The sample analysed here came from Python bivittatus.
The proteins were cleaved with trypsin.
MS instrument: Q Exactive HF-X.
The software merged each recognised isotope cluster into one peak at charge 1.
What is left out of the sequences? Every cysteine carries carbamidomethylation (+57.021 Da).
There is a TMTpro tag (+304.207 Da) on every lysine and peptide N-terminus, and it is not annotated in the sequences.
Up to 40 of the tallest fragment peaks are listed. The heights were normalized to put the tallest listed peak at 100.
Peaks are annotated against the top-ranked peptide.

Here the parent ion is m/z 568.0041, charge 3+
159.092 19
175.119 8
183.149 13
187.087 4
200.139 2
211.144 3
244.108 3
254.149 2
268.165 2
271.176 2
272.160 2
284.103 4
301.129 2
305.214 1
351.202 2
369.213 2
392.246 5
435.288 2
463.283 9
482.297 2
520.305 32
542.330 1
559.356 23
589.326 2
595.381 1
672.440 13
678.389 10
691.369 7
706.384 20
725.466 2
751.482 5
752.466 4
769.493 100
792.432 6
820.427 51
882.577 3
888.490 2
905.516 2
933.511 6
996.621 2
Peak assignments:
  175.119 y(1) +R
  559.356 y(5)
  672.440 y(6) +I
  769.493 y(7) +P
  882.577 y(8) +I
  996.621 y(9) +N
  392.246 b(1) +S
  463.283 b(2) +A
  520.305 b(3) +G
  706.384 b(4) +W
  820.427 b(5) +N
  933.511 b(6) +I
  271.176 y(2)-NH3
  542.330 y(5)-NH3
  751.482 y(7)-H2O
  752.466 y(7)-NH3
  435.288 a(2)
  678.389 a(4)
  792.432 a(5)
  905.516 a(6)
  183.149 internal-IP-CO
  211.144 internal-IP
  244.108 internal-GW
  254.149 internal-IGT-H2O
  268.165 internal-PIG
  272.160 internal-IGT
  301.129 internal-WN
  369.213 internal-PIGT
  482.297 internal-PIGTL
  595.381 internal-PIGTLL
  159.092 imm(W)
  305.214 whole tag
Peptide: SAGWNIPIGTLLR
ID confidence: very high, 99%
Modified residues: only the fixed ones
Theoretical neutral mass: 1700.9898 Da
Precursor mass error: +0.4 ppm
Share of listed intensity explained: 94%
Bond coverage: 9 of 12
Neutral mass: 1700.990 Da